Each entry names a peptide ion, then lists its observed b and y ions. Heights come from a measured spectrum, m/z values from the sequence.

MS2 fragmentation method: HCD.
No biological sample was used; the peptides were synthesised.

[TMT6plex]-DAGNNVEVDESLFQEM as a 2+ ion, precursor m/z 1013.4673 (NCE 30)
150.058 31.0 [y_1+]
279.101 11.0 [y_2+]
345.197 11.0 [b_1+]
407.159 21.0 [y_3+]
416.234 7.0 [b_2+]
554.228 14.0 [y_4+]
587.299 16.0 [b_4+]
701.342 29.0 [b_5+]
800.410 71.0 [b_6+]
929.453 100.0 [b_7+]
1028.521 81.0 [b_8+]
1143.548 33.0 [b_9+]
1272.591 33.0 [b_10+]
1359.623 30.0 [b_11+]
1472.707 41.0 [b_12+]
1619.775 19.0 [b_13+]
1747.834 5.0 [b_14+]

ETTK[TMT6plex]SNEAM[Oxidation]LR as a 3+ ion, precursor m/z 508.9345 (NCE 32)
175.119 41.0 [y_1+]
231.098 13.0 [b_2+]
288.203 18.0 [y_2+]
435.238 43.0 [y_3+]
506.276 100.0 [y_4+]
597.329 48.0 [y_8++]
635.318 99.0 [y_5+]
647.853 79.0 [y_9++]
689.403 11.0 [b_4+]
698.377 9.0 [y_10++]
749.361 50.0 [y_6+]
776.435 6.0 [b_5+]
836.393 94.0 [y_7+]

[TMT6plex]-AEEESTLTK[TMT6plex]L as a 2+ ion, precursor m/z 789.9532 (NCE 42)
301.207 84.0 [b_1+]
430.250 100.0 [b_2+]
489.360 62.0 [y_2+]
559.292 81.0 [b_3+]
590.407 73.0 [y_3+]
688.335 71.0 [b_4+]
703.492 31.0 [y_4+]
724.406 10.0 [b_9++]
775.367 57.0 [b_5+]
804.539 16.0 [y_5+]
876.415 62.0 [b_6+]
891.571 22.0 [y_6+]
989.499 32.0 [b_7+]
1020.614 13.0 [y_7+]
1090.547 18.0 [b_8+]
1149.656 8.0 [y_8+]
1278.699 8.0 [y_9+]

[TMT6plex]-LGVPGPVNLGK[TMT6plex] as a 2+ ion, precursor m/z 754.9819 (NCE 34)
343.254 26.0 [b_1+]
376.276 13.0 [y_1+]
400.276 100.0 [b_2+]
428.776 3.0 [y_6++]
433.297 35.0 [y_2+]
499.344 74.0 [b_3+]
505.813 11.0 [y_8++]
546.381 17.0 [y_3+]
596.397 1.0 [b_4+]
653.418 8.0 [b_5+]
660.424 26.0 [y_4+]
759.493 4.0 [y_5+]
849.540 3.0 [b_7+]
856.545 17.0 [y_6+]
913.567 13.0 [y_7+]
963.582 5.0 [b_8+]
1010.620 81.0 [y_8+]
1076.667 2.0 [b_9+]
1109.688 2.0 [y_9+]
1166.709 6.0 [y_10+]

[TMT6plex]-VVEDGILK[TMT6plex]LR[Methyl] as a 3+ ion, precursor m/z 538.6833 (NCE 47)
189.135 100.0 [y_1+]
302.219 10.0 [y_2+]
329.239 74.0 [b_1+]
330.242 13.0 [y_3++]
386.784 3.0 [y_4++]
428.307 43.0 [b_2+]
471.837 38.0 [y_6++]
529.350 11.0 [y_7++]
557.350 23.0 [b_3+]
593.871 4.0 [y_8++]
643.406 13.0 [y_9++]
656.916 7.0 [b_8++]
659.477 4.0 [y_3+]
672.377 42.0 [b_4+]
729.398 46.0 [b_5+]
772.561 7.0 [y_4+]
842.482 16.0 [b_6+]
942.666 8.0 [y_6+]
955.566 6.0 [b_7+]
1057.693 4.0 [y_7+]
1186.736 5.0 [y_8+]
1285.804 6.0 [y_9+]

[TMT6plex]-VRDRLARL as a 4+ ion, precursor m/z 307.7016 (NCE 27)
132.102 7.4 [y_1+]
243.174 18.5 [b_2++]
252.827 29.6 [b_4+++]
288.203 22.2 [y_2+]
290.522 3.7 [b_5+++]
300.687 51.9 [b_3++]
314.716 44.4 [y_5++]
329.239 18.5 [b_1+]
359.240 100.0 [y_3+]
366.235 18.5 [b_7+++]
372.230 74.1 [y_6++]
470.798 11.1 [b_6++]
472.324 29.6 [y_4+]
600.367 3.7 [b_3+]

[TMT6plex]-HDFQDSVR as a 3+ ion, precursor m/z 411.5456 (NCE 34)
175.119 37.0 [y_1+]
184.118 38.0 [b_1++]
241.632 43.0 [b_2++]
274.187 7.0 [y_2+]
315.166 9.0 [b_3++]
361.219 47.0 [y_3+]
367.229 90.0 [b_1+]
436.709 2.0 [b_5++]
476.246 53.0 [y_4+]
482.256 100.0 [b_2+]
604.305 25.0 [y_5+]
629.324 14.0 [b_3+]
751.373 4.0 [y_6+]

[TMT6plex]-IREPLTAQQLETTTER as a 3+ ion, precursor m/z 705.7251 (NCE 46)
175.119 100.0 [y_1+]
250.181 29.3 [b_2++]
304.162 16.0 [y_2+]
314.703 18.7 [b_3++]
343.254 26.7 [b_1+]
363.229 18.7 [b_4++]
405.209 17.3 [y_3+]
419.771 14.7 [b_5++]
470.295 30.7 [b_6++]
499.355 14.7 [b_2+]
505.813 25.3 [b_7++]
569.843 48.0 [b_8++]
607.305 45.3 [y_5+]
628.398 12.0 [b_3+]
633.872 30.7 [b_9++]
690.414 2.7 [b_10++]
725.451 5.3 [b_4+]
736.347 32.0 [y_6+]
754.935 2.7 [b_11++]
838.535 8.0 [b_5+]
849.431 28.0 [y_7+]
939.582 14.7 [b_6+]
977.490 10.7 [y_8+]
1010.620 14.7 [b_7+]
1105.548 5.3 [y_9+]
1138.678 13.3 [b_8+]
1176.585 5.3 [y_10+]
1266.737 2.7 [b_9+]
1277.633 4.0 [y_11+]

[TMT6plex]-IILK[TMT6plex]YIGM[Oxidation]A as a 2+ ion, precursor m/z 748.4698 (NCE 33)
237.090 3.0 [y_2+]
294.112 5.0 [y_3+]
343.254 57.0 [b_1+]
456.338 22.0 [b_2+]
463.844 24.0 [b_4++]
545.375 57.0 [b_5++]
569.422 13.0 [b_3+]
601.917 100.0 [b_6++]
630.428 41.0 [b_7++]
703.946 21.0 [b_8++]
926.680 5.0 [b_4+]
927.517 6.0 [y_6+]
1040.601 6.0 [y_7+]
1153.685 15.0 [y_8+]

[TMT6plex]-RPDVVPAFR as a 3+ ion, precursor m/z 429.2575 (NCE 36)
175.119 23.0 [y_1+]
193.639 5.0 [b_1++]
242.166 1.0 [b_2++]
245.642 8.0 [y_4++]
299.679 100.0 [b_3++]
322.187 3.0 [y_2+]
349.213 11.0 [b_4++]
386.271 2.0 [b_1+]
393.224 7.0 [y_3+]
398.748 19.0 [b_5++]
447.274 15.0 [b_6++]
482.793 14.0 [b_7++]
490.277 47.0 [y_4+]
556.327 3.0 [b_8++]
589.346 8.0 [y_5+]
598.351 6.0 [b_3+]
688.414 17.0 [y_6+]
697.419 4.0 [b_4+]
796.488 5.0 [b_5+]
803.441 1.0 [y_7+]
900.494 6.0 [y_8+]
964.578 2.0 [b_7+]

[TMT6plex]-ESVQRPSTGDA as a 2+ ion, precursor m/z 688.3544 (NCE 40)
205.082 20.0 [y_2+]
262.103 6.0 [y_3+]
359.213 69.0 [b_1+]
363.151 11.0 [y_4+]
415.240 48.0 [b_5++]
446.245 76.0 [b_2+]
450.183 5.0 [y_5+]
463.766 6.0 [b_6++]
507.283 4.0 [b_7++]
545.313 100.0 [b_3+]
547.236 50.0 [y_6+]
557.806 7.0 [b_8++]
586.317 10.0 [b_9++]
643.831 96.0 [b_10++]
673.372 77.0 [b_4+]
703.337 8.0 [y_7+]
829.473 5.0 [b_5+]
831.396 13.0 [y_8+]
930.464 12.0 [y_9+]
1017.496 34.0 [y_10+]

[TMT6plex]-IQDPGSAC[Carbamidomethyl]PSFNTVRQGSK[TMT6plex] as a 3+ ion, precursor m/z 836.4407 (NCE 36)
343.254 21.0 [b_1+]
376.276 6.0 [y_1+]
452.282 2.0 [y_6++]
463.308 3.0 [y_2+]
471.313 13.0 [b_2+]
502.806 1.0 [y_7++]
520.329 7.0 [y_3+]
559.828 1.0 [y_8++]
586.340 87.0 [b_3+]
633.362 2.0 [y_9++]
648.388 8.0 [y_4+]
725.404 11.0 [y_11++]
740.414 3.0 [b_5+]
804.489 3.0 [y_5+]
805.420 6.0 [y_12++]
827.446 6.0 [b_6+]
840.938 4.0 [y_13++]
884.454 4.0 [y_14++]
898.483 8.0 [b_7+]
903.557 1.0 [y_6+]
912.965 4.0 [y_15++]
930.467 2.0 [b_15++]
961.491 100.0 [y_16++]
1004.605 1.0 [y_7+]
1019.005 5.0 [y_17++]
1058.514 11.0 [b_8+]
1066.523 1.0 [b_18++]
1083.034 7.0 [y_18++]
1118.648 2.0 [y_8+]
1242.599 2.0 [b_10+]
1265.716 1.0 [y_9+]
1352.748 1.0 [y_10+]
1449.801 9.0 [y_11+]
1609.832 2.0 [y_12+]
1767.901 4.0 [y_14+]
1921.975 1.0 [y_16+]

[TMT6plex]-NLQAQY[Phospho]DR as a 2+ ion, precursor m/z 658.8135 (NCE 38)
175.119 100.0 [y_1+]
290.146 5.0 [y_2+]
344.213 57.0 [b_1+]
457.297 33.0 [b_2+]
533.176 8.0 [y_3+]
585.356 55.0 [b_3+]
656.393 30.0 [b_4+]
661.234 6.0 [y_4+]
732.271 25.0 [y_5+]
784.451 23.0 [b_5+]
860.330 3.0 [y_6+]
973.414 17.0 [y_7+]
1027.481 4.0 [b_6+]
1142.508 22.0 [b_7+]

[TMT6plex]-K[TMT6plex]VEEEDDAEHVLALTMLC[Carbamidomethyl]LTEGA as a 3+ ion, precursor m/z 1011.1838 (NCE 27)
276.119 5.9 [y_3+]
377.167 17.6 [y_4+]
490.251 11.8 [y_5+]
594.829 11.8 [b_6++]
650.281 17.6 [y_6+]
652.343 17.6 [b_7++]
752.383 29.4 [b_9++]
820.912 47.1 [b_10++]
870.446 52.9 [b_11++]
926.988 47.1 [b_12++]
962.507 100.0 [b_13++]
1019.049 58.8 [b_14++]
1069.573 29.4 [b_15++]
1135.093 17.6 [b_16++]
1191.635 70.6 [b_17++]